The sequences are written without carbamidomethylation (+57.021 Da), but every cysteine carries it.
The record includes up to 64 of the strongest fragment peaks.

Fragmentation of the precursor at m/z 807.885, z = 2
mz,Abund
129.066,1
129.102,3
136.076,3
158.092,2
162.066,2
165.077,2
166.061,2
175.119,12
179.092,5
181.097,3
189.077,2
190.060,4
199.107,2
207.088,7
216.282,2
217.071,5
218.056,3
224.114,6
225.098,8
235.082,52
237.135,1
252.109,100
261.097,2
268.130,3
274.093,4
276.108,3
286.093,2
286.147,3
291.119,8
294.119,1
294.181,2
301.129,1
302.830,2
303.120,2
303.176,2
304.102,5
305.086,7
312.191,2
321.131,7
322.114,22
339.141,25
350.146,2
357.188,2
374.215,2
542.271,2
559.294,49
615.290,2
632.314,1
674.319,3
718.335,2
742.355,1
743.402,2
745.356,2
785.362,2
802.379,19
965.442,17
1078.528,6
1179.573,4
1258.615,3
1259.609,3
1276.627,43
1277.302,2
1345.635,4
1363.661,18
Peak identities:
ion	m/z
y1 +R	175.119
y2 +Q	303.176
y3 +A	374.215
y5 +GQ	559.294
y6 +D	674.319
y7 +A	745.356
y8 +G	802.379
y9 +Y	965.442
y10 +L	1078.528
y11 +T	1179.573
y12 +P	1276.627
y13 +S	1363.661
b2 +NH	252.109
b3 +S	339.141
y1-NH3	158.092
y2-NH3	286.147
y3-NH3	357.188
y5-NH3	542.271
y12-H2O	1258.615
y12-NH3	1259.609
y14-NH3 2+	742.355
b2-NH3	235.082
b3-H2O	321.131
b3-NH3	322.114
b6-H2O	632.314
a2	224.114
internal GA	129.066
internal PT-H2O	181.097
internal PT	199.107
internal HS-H2O	207.088
internal HS	225.098
internal PTL-H2O	294.181
internal PTL	312.191
imm. Y	136.076
ID: NHSPTLYGADGQAQR - 0.99
Modified residues: none | Monoisotopic mass: 1613.7546 Da | Matched intensity: 84% | Cleavages seen: 12 of 14 | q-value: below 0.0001 | Precursor neutral mass: 1613.755 Da | Stretches of unproven order: N1-H2, G11-Q12

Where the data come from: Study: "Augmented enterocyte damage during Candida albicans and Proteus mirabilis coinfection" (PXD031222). The study's record names Candida albicans and Proteus mirabilis HI4320. The sample: strain: HI4320; medium: KBM cell culture medium; treatment: none (unconditioned medium); time: 5 h. Proteolysis: trypsin. Measurements were performed with Q Exactive HF as the instrument.